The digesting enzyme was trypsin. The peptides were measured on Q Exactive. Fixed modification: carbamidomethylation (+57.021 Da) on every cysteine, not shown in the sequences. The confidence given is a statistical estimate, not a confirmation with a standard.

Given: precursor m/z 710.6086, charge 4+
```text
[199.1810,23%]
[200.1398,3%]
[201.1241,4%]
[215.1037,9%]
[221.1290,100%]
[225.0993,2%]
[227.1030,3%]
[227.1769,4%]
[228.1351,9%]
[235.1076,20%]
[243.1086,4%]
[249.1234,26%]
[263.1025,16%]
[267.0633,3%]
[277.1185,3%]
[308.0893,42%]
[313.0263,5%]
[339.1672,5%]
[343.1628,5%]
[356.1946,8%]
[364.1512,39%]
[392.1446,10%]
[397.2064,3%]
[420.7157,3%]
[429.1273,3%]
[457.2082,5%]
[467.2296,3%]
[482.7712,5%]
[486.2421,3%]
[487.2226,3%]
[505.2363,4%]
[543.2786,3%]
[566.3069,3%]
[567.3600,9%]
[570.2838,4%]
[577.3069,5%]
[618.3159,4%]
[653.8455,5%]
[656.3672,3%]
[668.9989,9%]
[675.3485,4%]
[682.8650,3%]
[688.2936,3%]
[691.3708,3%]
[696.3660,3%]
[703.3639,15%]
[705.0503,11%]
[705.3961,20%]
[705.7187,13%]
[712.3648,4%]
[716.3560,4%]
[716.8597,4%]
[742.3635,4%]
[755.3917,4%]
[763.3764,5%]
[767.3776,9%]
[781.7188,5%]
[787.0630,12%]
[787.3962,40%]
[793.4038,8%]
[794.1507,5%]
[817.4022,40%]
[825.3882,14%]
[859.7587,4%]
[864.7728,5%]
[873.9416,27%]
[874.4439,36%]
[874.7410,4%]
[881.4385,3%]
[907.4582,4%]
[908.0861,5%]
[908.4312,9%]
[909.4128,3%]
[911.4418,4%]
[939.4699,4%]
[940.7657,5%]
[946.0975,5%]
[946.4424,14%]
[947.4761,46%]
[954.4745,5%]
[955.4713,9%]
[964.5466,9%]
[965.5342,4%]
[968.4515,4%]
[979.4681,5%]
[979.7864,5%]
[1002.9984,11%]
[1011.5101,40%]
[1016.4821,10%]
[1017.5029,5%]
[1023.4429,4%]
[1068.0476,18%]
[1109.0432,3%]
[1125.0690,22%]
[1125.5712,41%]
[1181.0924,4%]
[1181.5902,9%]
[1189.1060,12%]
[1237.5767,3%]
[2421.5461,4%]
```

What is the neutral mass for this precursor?
Mass (neutral) 2838.405 Da, computed as (m/z − 1.00728) × 4.

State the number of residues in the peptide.
It has 23 residues.

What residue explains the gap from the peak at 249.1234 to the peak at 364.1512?
They sit 115.0278 apart, and that matches aspartate (D) (residue mass 115.0269).

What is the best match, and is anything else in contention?
TFDVQNLQFITTYDRELHLNTDR (99%)

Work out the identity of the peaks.
221.1290 a2+ | 249.1234 b2+ | 343.1628 DVQ internal | 356.1946 QNL internal | 364.1512 b3+ | 487.2226 y4-H2O+ | 505.2363 y4+ | 577.3069 y9++ | 618.3159 y5+ | 688.2936 b6-NH3+ | 712.3648 y17+++ | 716.3560 y11++ | 716.8597 y11++ isotope | 755.3917 y6+ | 817.4022 y13++ | 873.9416 y14++ | 874.4439 y14++ isotope | 947.4761 y15++ | 1002.9984 y16-NH3++ | 1011.5101 y16++ | 1068.0476 y17++ | 1125.0690 y18++ | 1125.5712 y18++ isotope | 1189.1060 y19++

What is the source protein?
Putative salivary secreted protein (A0A4D5S7Y7, Ixodes scapularis), residues 158 to 180.

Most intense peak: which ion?
That peak, m/z 221.1290, is a2+: the first 2 residues (TF), charge 1+, minus CO.

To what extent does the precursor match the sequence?
The theoretical m/z is 710.6057, which gives an error of +4.1 ppm.